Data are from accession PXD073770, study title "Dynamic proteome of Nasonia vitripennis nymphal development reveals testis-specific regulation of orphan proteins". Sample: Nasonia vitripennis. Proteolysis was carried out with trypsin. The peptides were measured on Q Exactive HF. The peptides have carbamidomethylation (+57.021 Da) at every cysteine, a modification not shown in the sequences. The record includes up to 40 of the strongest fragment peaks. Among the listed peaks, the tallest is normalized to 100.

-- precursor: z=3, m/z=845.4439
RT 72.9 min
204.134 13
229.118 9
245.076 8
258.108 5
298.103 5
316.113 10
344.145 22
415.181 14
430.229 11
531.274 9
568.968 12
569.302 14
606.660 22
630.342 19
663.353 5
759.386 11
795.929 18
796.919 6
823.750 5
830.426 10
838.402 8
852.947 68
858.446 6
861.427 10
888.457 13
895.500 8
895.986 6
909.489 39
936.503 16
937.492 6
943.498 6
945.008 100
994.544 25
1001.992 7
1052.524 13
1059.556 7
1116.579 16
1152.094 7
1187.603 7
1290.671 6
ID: ISKDGITDLPHITAQNLAVEDAAAA
Certainty: 0.90
Mods: none
Calculated monoisotopic mass: 2533.3024 Da
Error: +2.9 ppm
Backbone bonds with an ion: 10 of 24
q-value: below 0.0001
Source protein: Proteasome subunit beta (100116234, A0A7M7GBC3)
Position in protein: 183-207
Neutral mass: 2533.310 Da
Order taken from the database: I1-D8, P10-Q15, E20-D21
Peaks accounted for:
204.134 13 n/a
229.118 9 int(DL)
245.076 8 int(ED)
258.108 5 int(DAA)
298.103 5 int(EDA-H2O)
316.113 10 int(EDA)
344.145 22 int(VED)
415.181 14 int(AVED)
430.229 11 n/a
531.274 9 n/a
568.968 12 n/a
569.302 14 n/a
606.660 22 n/a
630.342 19 n/a
663.353 5 n/a
759.386 11 n/a
795.929 18 b(15)++
796.919 6 n/a
823.750 5 n/a
830.426 10 b(8)
838.402 8 n/a
852.947 68 b(16)++
858.446 6 n/a
861.427 10 n/a
888.457 13 n/a
895.500 8 n/a
895.986 6 n/a
909.489 39 b(17)++
936.503 16 b(18)-NH3++
937.492 6 n/a
943.498 6 b(9)
945.008 100 b(18)++
994.544 25 b(19)++
1001.992 7 n/a
1052.524 13 n/a
1059.556 7 n/a
1116.579 16 b(21)++
1152.094 7 b(22)++
1187.603 7 b(23)++
1290.671 6 n/a